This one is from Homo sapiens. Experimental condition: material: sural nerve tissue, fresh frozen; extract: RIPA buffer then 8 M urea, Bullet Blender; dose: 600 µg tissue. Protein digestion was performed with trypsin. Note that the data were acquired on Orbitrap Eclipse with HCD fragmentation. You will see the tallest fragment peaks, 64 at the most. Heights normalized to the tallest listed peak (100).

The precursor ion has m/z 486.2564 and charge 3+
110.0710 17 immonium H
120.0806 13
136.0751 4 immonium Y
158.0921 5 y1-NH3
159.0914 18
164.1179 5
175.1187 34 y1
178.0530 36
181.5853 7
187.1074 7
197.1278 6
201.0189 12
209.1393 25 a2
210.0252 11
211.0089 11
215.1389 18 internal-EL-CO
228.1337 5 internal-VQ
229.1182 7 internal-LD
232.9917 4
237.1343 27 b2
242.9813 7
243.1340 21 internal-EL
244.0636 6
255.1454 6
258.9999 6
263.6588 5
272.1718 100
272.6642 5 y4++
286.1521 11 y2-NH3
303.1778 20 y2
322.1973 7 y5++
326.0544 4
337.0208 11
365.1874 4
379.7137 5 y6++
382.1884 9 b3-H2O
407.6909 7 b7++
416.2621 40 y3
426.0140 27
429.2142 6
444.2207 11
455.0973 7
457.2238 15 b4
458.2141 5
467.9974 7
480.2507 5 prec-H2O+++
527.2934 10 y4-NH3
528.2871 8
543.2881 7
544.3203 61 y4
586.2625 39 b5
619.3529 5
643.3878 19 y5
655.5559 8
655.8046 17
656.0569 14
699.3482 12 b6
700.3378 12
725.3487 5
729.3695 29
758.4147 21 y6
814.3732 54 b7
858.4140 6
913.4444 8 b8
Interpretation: HVYGELDVQIQR
Est. probability: 99%
Next best: nothing close
Modified residues: none | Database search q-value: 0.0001 | Organism: Homo sapiens | Observed mass: 1455.747 Da